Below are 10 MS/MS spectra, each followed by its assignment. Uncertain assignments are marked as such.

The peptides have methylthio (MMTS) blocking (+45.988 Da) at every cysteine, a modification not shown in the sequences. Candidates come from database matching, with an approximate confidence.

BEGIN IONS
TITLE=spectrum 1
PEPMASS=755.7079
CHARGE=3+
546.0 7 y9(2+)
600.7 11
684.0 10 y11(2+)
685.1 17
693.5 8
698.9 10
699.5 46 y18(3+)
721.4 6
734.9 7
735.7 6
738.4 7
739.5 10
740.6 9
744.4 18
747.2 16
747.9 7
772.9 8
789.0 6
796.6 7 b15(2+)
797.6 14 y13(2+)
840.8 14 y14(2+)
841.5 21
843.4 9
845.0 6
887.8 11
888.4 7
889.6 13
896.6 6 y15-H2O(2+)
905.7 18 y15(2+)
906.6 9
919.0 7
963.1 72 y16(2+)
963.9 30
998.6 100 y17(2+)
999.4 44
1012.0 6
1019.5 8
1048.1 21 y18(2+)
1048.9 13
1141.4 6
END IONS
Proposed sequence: GLVADESNLYIGEDDRVLMR (0.99)
Calculated monoisotopic mass: 2264.1107 Da
Mass error: -3.9 ppm
Explained intensity: 49%
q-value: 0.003
Residues whose order the peaks leave open: G1-L2, N8-L9, Y10-I11, G12-D15, R16-R20

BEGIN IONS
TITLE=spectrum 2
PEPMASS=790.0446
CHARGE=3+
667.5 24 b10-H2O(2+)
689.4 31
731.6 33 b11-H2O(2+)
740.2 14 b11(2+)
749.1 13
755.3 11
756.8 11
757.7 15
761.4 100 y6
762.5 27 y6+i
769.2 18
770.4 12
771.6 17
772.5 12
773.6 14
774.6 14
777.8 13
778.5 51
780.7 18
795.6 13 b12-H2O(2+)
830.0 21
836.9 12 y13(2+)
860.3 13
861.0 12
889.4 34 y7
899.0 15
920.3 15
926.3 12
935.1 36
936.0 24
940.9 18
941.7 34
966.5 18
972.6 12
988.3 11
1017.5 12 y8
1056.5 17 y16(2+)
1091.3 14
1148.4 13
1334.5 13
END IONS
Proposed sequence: QQYYLHQFGWQQPDLNFR (0.90)
Calculated monoisotopic mass: 2367.1185 Da
Mass error: -2.8 ppm
Explained intensity: 35%
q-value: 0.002
Residues whose order the peaks leave open: Y3-L5, H6-W10, P13-R18

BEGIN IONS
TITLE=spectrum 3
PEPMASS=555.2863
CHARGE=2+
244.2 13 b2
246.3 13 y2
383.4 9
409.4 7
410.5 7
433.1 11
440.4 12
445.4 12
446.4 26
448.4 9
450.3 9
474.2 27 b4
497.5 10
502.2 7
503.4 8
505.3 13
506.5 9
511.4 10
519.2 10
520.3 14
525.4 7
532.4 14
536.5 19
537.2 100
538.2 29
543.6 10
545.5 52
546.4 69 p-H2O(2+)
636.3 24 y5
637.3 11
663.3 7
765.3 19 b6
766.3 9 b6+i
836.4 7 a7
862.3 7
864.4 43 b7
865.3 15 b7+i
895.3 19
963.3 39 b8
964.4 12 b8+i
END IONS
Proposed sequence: SRDDYQVVK (0.85)
Calculated monoisotopic mass: 1108.5513 Da
Mass error: +6.1 ppm
Explained intensity: 39%
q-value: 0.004
Residues whose order the peaks leave open: S1-R2, Y5-Q6

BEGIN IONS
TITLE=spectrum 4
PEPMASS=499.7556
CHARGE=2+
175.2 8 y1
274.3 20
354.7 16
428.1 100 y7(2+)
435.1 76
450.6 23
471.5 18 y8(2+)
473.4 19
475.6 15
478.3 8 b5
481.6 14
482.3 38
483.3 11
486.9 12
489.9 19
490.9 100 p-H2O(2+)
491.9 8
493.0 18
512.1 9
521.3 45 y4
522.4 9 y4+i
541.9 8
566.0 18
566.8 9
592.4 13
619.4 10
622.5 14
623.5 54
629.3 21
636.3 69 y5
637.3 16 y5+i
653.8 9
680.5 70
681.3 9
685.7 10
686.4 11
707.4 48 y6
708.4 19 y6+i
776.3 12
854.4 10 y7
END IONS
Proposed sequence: GSFADAFKR (0.99)
Calculated monoisotopic mass: 997.4981 Da
Mass error: -1.5 ppm
Explained intensity: 44%
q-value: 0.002
Residues whose order the peaks leave open: A6-K8

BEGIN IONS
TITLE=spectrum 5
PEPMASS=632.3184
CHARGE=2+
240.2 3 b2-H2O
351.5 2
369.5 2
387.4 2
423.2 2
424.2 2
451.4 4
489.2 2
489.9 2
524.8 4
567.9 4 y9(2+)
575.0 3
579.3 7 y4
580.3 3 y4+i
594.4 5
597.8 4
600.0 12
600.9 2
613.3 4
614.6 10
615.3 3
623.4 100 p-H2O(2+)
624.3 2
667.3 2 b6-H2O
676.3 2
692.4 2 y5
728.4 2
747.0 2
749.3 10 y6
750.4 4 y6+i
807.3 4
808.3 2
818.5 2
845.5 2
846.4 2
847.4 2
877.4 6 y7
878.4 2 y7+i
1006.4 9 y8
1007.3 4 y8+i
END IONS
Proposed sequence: EKEQGIQFER (0.98)
Calculated monoisotopic mass: 1262.6255 Da
Mass error: -2.6 ppm
Explained intensity: 64%
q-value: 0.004
Residues whose order the peaks leave open: Q7-R10

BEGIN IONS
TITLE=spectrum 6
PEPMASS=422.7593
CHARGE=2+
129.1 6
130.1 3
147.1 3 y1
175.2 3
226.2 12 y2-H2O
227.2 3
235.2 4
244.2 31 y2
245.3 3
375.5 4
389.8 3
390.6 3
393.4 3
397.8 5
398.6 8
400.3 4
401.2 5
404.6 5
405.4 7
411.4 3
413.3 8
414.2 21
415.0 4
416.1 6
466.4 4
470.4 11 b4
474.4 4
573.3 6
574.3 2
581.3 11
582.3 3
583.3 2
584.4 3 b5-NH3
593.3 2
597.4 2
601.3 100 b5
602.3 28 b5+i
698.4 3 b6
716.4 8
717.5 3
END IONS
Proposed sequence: RVTIMPK (0.55)

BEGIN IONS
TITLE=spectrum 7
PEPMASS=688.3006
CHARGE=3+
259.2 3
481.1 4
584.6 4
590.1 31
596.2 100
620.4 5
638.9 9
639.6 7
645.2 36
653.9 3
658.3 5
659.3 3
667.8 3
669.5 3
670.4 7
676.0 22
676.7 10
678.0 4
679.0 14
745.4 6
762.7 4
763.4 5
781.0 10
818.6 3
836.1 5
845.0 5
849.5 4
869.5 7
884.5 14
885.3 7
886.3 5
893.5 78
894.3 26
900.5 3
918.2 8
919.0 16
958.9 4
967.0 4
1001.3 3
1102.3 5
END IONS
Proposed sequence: not identified

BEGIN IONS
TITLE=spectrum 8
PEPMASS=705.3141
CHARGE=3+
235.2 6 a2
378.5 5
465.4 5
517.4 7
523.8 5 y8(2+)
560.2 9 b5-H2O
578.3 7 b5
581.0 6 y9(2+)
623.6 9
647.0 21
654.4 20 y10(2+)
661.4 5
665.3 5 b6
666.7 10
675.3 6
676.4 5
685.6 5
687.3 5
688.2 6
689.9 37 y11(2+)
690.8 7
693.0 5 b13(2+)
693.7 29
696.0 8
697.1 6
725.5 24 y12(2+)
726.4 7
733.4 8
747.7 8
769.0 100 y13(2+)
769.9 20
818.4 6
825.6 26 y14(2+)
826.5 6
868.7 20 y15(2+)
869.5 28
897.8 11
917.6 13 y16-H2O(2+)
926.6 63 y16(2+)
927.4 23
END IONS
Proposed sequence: DFDSLSAAFNNSDRDFHR (0.99)
Calculated monoisotopic mass: 2112.9249 Da
Mass error: -2.1 ppm
Explained intensity: 58%
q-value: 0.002
Residues whose order the peaks leave open: D1-F2, N11-D13, R14-R18

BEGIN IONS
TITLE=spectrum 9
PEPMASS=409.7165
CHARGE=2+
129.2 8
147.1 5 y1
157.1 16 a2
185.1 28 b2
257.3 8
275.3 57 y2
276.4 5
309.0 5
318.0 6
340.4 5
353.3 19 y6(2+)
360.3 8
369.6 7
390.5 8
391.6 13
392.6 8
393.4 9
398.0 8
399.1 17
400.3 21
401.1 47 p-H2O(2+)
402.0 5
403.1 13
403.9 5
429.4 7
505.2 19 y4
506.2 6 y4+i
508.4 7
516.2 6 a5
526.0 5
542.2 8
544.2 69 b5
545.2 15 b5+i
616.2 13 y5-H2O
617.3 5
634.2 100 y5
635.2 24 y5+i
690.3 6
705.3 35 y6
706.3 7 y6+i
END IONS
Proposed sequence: LAEDDKK (0.95)
Calculated monoisotopic mass: 817.4181 Da
Mass error: +0.4 ppm
Explained intensity: 70%
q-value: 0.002
Residues whose order the peaks leave open: none

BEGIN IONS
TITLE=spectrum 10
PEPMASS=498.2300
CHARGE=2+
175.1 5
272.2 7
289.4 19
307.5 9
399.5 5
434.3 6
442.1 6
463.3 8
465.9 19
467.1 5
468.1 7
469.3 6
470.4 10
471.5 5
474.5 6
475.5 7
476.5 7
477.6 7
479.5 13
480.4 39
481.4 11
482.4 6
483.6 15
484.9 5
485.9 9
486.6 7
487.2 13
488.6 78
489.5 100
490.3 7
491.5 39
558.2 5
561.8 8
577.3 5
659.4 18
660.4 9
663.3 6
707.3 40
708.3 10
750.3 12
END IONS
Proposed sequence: unidentified

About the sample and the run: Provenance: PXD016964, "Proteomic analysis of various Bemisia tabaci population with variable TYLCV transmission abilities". Organism of origin: Bemisia tabaci. Sample conditions: material: whole adult insects; medium: cotton seedlings. The proteins had been digested by trypsin. Source instrument: LTQ Orbitrap Velos. Low-resolution MS/MS; allow 0.5 m/z on fragment masses.